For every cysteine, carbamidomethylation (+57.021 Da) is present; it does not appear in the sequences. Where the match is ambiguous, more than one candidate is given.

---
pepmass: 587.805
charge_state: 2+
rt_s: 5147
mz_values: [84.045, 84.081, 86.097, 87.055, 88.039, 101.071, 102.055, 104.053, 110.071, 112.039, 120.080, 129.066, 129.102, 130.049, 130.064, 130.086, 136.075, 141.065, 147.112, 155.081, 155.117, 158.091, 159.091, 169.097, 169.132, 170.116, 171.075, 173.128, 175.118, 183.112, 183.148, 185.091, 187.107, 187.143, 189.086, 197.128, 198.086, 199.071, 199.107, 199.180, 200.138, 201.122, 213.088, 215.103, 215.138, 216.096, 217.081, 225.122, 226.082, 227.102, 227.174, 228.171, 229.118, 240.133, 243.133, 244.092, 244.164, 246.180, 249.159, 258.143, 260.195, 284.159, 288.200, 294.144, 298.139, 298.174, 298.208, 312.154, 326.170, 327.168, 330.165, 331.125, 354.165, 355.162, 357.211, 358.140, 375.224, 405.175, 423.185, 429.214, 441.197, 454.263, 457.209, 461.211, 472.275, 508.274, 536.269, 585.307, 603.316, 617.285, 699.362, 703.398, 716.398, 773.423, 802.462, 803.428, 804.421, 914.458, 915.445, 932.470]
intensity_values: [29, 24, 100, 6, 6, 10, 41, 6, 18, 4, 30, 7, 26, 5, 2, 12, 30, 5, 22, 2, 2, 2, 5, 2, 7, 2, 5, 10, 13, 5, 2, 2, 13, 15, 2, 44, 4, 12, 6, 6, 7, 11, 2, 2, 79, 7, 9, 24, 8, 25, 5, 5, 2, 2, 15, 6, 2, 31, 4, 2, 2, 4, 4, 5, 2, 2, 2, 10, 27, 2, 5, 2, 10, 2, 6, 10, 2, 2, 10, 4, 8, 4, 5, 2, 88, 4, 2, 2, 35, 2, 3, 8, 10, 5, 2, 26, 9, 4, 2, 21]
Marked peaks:
84.045 imm(E-18)
84.081 imm(K-17)
86.097 imm(L/I)
102.055 a1
104.053 imm(M)
129.102 y1-18
130.086 y1-17
147.112 y1
173.128 internal SI-28
183.112 internal SI-18
189.086 internal ES-28
199.071 internal ES-18
199.107 internal PE-28
201.122 internal SI
215.138 a2
217.081 internal ES
225.122 b2-18
227.102 internal PE
228.171 y2-18
229.118 internal EV
243.133 b2
246.180 y2
312.154 internal LES-18
326.170 internal PEV
330.165 internal LES
354.165 b3-18
357.211 y3-18
358.140 internal MPE
375.224 y3
429.214 internal SIMP
441.197 b4-18
454.263 y4-18
457.209 internal MPEV
472.275 y4
585.307 y5-18
603.316 y5
716.398 y6
803.428 y7
914.458 y8-18
915.445 y8-17
932.470 y8
Ranked matches:
- ELESIMPEVK (confidence 99%)
Share of listed intensity explained: 67%; Cleavages seen: 8 of 9; Protein match: MICOS complex subunit MIC60 (MEDL_49631, A0A8S3TUH2); Protein positions: 333-342; Species: Mytilus edulis

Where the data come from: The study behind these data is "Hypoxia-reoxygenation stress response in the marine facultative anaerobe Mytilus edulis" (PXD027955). The sample originates from Mytilus edulis. The sample: material: digestive gland mitochondria; extract: phosphoprotein enrichment; treatment: normoxic control. Digestion of the proteins employed trypsin. Source instrument: Q Exactive.